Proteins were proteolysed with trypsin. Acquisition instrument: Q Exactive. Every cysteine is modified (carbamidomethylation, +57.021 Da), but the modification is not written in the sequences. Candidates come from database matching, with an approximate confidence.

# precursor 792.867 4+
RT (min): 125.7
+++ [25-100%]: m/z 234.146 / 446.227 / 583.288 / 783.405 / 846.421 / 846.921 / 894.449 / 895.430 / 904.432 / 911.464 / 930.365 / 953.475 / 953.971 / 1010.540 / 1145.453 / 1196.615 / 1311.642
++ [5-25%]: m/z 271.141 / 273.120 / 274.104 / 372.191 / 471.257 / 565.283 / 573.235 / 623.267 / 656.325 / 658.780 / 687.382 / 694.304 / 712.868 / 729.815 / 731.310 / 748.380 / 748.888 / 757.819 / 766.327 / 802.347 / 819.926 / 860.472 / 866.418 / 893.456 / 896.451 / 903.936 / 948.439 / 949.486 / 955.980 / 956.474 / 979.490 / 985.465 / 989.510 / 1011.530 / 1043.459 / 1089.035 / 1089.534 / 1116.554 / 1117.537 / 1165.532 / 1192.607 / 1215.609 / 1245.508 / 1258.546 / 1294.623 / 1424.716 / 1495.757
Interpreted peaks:
- y2, 234.146
- y4, 446.227
- y5, 583.288
- y7, 783.405
- y8, 911.464
- y9, 1010.540
- y10, 1196.615
- y11, 1311.642
- y11 2+, 656.325
- y12, 1424.716
- y12 2+, 712.868
- y13, 1495.757
- y13 2+, 748.380
- y18 2+, 955.980
- b3, 273.120
- b11, 1145.453
- b11 2+, 573.235
- b12, 1258.546
- b15 2+, 766.327
- y5-H2O, 565.283
- y8-H2O, 893.456
- y8-NH3, 894.449
- y11-NH3, 1294.623
- y16-NH3 2+, 846.421
- y17-NH3 2+, 903.936
- b15-NH3 2+, 757.819
- int(SDA), 274.104
- y17-NH3 2+ M+1, 904.432
- y18 2+ M+1, 956.474
Candidate: SQGEFDHGTGELSDAAAALDWVQSLHPDSK, probability 0.90
Monoisotopic mass: 3167.4432 Da
Order not fixed by the main ion series: S1-G3, E4-E11, S13-A15, S24-L25, P27-D28, S29-K30